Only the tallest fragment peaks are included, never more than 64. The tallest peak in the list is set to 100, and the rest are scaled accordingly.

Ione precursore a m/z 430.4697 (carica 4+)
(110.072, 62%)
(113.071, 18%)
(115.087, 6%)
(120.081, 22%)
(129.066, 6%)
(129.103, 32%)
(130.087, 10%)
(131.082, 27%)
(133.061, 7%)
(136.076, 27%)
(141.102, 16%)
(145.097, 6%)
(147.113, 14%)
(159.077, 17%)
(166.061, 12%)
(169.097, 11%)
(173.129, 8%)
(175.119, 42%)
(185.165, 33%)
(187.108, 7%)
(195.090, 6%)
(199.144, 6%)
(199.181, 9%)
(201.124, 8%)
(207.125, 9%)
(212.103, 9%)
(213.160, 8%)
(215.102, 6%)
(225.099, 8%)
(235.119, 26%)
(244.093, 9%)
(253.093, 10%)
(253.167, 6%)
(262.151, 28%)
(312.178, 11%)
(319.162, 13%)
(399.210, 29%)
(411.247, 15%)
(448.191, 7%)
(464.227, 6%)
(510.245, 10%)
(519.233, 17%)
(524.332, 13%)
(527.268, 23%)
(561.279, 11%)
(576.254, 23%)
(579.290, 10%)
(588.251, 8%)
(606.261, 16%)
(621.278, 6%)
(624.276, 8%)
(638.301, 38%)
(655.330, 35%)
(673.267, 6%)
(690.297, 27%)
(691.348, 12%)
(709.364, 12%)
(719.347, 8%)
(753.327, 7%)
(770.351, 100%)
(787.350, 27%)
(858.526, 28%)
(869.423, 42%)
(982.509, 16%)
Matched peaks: 770.35 [y6], 110.07 [imm(H)], 175.12 [y1], 869.42 [y7], 638.30 [y5-NH3], 655.33 [y5], 185.17 [int LV-CO], 399.21 [y3], 262.15 [y2], 131.08 [a2], 235.12 [int PH], 527.27 [y4], 159.08 [b2], 519.23 [b6-H2O], 606.26 [b7-H2O], 982.51 [y8], 319.16 [y5-H2O++], 510.25 [y4-NH3], 579.29 [int PHGSSI], 207.13 [int PH-CO], 244.09 [int DQ], 719.35 [b8-H2O], 173.13 [int SI-CO], 624.28 [b7], 201.12 [int SI], 213.16 [int LV], 225.10 [int HS], 753.33 [y6-NH3], 187.11 [int VD-CO], 195.09 [int HG], 215.10 [int VD]
Match: GTPHGSSILVDQQHSR, firm
Chemical formula: C71H115N25O25 | Precursor mass error: +0.1 ppm | Share of listed intensity explained: 61% | Backbone bonds with an ion: 10 of 15 | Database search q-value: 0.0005 | Residues the ladder does not order: G1-T2, P3-S7

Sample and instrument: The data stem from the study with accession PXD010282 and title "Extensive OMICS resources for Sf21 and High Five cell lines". The study covers Spodoptera frugiperda and Trichoplusia ni. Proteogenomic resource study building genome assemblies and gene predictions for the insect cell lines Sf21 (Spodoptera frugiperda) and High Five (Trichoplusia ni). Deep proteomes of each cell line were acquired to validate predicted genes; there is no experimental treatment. Sample conditions: strain: Sf21; material: cells; extract: tryptic peptides, high pH reversed-phase prefractionated; method: MaxQuant Andromeda peak list, HCD FTMS. Protease: trypsin. Fragment peaks have been charge-reduced to 1+ wherever their charge could be determined.